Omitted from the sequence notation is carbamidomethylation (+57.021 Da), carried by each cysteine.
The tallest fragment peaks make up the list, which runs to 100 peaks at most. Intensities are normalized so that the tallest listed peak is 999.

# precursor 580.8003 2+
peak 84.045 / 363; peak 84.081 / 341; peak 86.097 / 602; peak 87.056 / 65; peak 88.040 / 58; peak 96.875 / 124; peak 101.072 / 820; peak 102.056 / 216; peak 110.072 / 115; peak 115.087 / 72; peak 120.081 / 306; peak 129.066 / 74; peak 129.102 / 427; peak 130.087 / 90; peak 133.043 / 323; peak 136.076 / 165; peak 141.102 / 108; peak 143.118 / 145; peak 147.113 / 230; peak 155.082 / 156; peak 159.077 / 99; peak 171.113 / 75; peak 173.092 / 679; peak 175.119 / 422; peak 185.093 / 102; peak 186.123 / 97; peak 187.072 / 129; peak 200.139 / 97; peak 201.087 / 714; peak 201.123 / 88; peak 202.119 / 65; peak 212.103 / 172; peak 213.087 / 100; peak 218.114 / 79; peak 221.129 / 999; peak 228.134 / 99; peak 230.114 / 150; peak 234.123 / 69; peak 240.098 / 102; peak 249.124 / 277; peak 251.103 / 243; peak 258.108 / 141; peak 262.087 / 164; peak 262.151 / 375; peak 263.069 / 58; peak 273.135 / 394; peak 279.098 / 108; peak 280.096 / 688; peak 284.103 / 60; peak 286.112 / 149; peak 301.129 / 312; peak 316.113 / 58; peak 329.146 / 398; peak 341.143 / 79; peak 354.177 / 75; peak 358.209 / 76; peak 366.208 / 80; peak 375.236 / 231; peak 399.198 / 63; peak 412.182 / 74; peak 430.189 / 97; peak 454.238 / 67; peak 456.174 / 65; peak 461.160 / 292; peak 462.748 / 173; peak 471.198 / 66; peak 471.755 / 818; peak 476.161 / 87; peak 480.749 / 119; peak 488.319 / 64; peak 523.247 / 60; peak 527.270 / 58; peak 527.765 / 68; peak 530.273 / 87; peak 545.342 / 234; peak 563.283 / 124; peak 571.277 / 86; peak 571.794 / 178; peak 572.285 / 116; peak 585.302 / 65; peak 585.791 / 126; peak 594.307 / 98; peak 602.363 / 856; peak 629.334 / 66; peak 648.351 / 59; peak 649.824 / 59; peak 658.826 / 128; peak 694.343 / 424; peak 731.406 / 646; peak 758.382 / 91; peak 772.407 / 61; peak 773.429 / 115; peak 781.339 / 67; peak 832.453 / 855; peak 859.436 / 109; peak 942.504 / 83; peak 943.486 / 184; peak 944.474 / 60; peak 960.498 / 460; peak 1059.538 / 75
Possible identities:
1) AEQTQ[Deamidated]GGLISR	high
Modifications: deamidation on Q5
Error: +2.4 ppm
Intensity explained: 45%
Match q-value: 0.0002
Precursor neutral mass: 1159.586 Da
Order not shown by the fragments: A1-E2
Explained peaks:
- 84.045: imm E-H2O
- 86.097: imm L/I
- 101.072: imm Q
- 102.056: imm E
- 173.092: a_2
- 175.119: y_1
- 201.087: b_2
- 228.134: internal-GGL
- 262.151: y_2
- 329.146: b_3
- 358.209: y_3-NH3
- 366.208: y_7++
- 375.236: y_3
- 412.182: b_4-H2O
- 430.189: b_4
- 471.755: y_9-H2O++
- 488.319: y_4
- 545.342: y_5
- 571.794: precursor-H2O++
- 572.285: precursor-NH3++
- 602.363: y_6
- 731.406: y_7
- 832.453: y_8
- 942.504: y_9-H2O
- 943.486: y_9-NH3

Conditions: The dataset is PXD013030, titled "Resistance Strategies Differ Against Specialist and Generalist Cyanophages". The sample: organism: Synechococcus; treatment: cyanophage infection. Digest: trypsin. Acquisition details: instrument Q Exactive, fragmentation HCD.